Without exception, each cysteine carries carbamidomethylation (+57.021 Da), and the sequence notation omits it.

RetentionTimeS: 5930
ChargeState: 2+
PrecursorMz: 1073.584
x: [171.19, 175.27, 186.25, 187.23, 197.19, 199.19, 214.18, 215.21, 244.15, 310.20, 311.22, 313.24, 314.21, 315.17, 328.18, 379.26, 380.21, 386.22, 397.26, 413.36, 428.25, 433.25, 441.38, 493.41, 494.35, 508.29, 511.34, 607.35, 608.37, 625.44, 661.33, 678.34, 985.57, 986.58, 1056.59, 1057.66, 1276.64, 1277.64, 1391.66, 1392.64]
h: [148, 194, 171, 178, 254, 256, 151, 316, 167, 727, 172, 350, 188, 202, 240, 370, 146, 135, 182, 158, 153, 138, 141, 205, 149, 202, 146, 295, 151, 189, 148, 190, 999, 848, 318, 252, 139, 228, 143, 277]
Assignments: 175.27 (y1); 187.23 (a2); 197.19 (b2-18); 214.18 (y2-18); 215.21 (b2); 310.20 (b3-18); 328.18 (b3); 379.26 (y3); 413.36 (a4); 441.38 (b4); 508.29 (y4); 511.34 (b5-17); 607.35 (y5); 608.37 (y5 isotope); 625.44 (b6-17); 661.33 (y6-17); 678.34 (y6); 985.57 (y9); 1056.59 (y10); 1057.66 (y10 isotope); 1276.64 (y12); 1391.66 (y13)
Putative peptide: ITLLSNLN(+0.98)GYAPPIAVEFGR
Probability correct: 40%

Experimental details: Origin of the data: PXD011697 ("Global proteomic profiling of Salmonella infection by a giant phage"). Organism of origin: Salmonella phage SPN3US. Sample conditions: material: cells; medium: M9CA medium with glucose. Digestion of the proteins employed trypsin. Mass spectrometer: Orbitrap Fusion Lumos. The fragment scans are low resolution (about ±0.5 m/z).